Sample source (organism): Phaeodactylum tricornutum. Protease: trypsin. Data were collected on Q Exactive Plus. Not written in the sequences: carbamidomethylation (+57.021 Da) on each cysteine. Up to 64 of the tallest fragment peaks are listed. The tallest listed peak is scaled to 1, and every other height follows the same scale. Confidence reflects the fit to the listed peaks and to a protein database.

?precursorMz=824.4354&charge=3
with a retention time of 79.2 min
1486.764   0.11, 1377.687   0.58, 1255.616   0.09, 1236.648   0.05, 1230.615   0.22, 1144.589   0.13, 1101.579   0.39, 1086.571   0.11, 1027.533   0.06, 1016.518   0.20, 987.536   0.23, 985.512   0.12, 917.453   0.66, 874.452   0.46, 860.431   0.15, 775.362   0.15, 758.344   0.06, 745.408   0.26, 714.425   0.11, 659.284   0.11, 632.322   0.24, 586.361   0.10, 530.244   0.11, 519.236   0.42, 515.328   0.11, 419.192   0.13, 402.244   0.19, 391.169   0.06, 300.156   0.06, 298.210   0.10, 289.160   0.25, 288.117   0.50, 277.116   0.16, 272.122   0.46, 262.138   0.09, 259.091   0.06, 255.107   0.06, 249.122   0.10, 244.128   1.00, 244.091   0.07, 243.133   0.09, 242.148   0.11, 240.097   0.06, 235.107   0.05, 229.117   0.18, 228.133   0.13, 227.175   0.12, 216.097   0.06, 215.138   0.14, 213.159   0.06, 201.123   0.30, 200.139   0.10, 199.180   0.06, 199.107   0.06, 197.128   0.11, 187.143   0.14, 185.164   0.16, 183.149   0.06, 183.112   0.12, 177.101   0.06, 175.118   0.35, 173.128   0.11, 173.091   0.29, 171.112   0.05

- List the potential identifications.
  TADLEEVKVTLQQVGDILGAEDK
Conf.: 0.99
Runners-up: none found

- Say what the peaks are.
  LG internal at 171.112; b2+ at 173.091; VT-CO internal at 173.128; VT-H2O internal at 183.112; TL-CO internal at 187.143; TL-H2O internal at 197.128; IL-CO internal at 199.180; QV-CO internal at 200.139; VT internal at 201.123; TL internal at 215.138; IL internal at 227.175; QV internal at 228.133; DL internal at 229.117; LQ internal at 242.148; LE internal at 243.133; y2-H2O+ at 244.128; EE internal at 259.091; y2+ at 262.138; VGD internal at 272.122; b3+ at 288.117; ADL internal at 300.156; y5+ at 519.236; b5+ at 530.244; y6+ at 632.322; b6+ at 659.284; y7+ at 745.408; b7+ at 758.344; y8+ at 860.431; y9+ at 917.453; b9+ at 985.512; y10+ at 1016.518; y19-NH3++ at 1027.533; b10+ at 1086.571; y11+ at 1144.589; y12-NH3+ at 1255.616; y14+ at 1486.764

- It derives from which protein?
  Sec1-like protein (PTTT1_LOCUS5415, A0A8J9SEQ2), residues 239 to 261.

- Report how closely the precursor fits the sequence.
  m/z calculated: 824.4340. Resulting error: +1.7 ppm.